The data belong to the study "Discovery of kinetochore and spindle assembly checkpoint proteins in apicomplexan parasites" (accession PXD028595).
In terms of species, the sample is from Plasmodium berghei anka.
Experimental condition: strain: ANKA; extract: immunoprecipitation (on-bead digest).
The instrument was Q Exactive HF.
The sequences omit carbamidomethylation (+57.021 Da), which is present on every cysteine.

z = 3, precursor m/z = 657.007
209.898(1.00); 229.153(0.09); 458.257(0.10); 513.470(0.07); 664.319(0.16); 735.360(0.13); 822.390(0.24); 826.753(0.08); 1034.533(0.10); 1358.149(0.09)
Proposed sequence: not identified
Measured neutral mass: 1967.999 Da